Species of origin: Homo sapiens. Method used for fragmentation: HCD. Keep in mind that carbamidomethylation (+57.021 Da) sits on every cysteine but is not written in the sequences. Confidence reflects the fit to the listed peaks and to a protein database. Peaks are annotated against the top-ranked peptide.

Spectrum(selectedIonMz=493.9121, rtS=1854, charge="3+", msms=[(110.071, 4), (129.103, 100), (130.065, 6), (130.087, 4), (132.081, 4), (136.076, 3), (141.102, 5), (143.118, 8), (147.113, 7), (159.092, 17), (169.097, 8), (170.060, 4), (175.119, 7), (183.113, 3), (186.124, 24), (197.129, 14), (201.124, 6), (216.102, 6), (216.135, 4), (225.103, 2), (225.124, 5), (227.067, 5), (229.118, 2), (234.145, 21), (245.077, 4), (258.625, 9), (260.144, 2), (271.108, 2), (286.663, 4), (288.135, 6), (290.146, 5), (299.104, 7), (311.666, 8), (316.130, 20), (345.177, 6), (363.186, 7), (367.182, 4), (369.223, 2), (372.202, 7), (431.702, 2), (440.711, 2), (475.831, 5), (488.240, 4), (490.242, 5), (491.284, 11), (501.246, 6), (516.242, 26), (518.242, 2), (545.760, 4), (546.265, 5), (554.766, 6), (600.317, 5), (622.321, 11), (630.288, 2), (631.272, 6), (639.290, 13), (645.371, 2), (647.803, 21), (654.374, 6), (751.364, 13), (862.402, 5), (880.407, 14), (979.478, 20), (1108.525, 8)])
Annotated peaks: 129.103 = y1-18; 186.124 = b2; 647.803 = y10^2; 234.145 = y2; 316.130 = int(WE); 979.478 = y8; 159.092 = immonium W; 880.407 = y7; 751.364 = y6; 639.290 = y10-17^2; 491.284 = y4; 622.321 = y5; 311.666 = y5^2; 169.097 = b2-17; 1108.525 = y9; 363.186 = y3; 372.202 = b3; 147.113 = y1; 554.766 = y9^2; 201.124 = int(EV-28); 501.246 = b4; 288.135 = int(WE-28); 345.177 = y3-18; 490.242 = y8^2; 600.317 = b5; 862.402 = y7-18; 546.265 = y9-18^2 iso1; 130.087 = y1-17; 488.240 = p-17^3; 367.182 = y6-18^2; 545.760 = y9-18^2; 216.135 = y2-18; 440.711 = y7^2; 229.118 = int(EV); 260.144 = int(MK); 431.702 = y7-18^2
Proposed peptides: {"GKWEVEEMKESK": "99%"}
Mods: none | Calculated mass: 1478.7075 Da | Mass error: +4.7 ppm | Matched intensity: 72% | Protein: Calnexin (CANX, P27824) | Position in protein: 102-113 | Measured neutral mass: 1478.714 Da | Residues the ladder does not order: G1-K2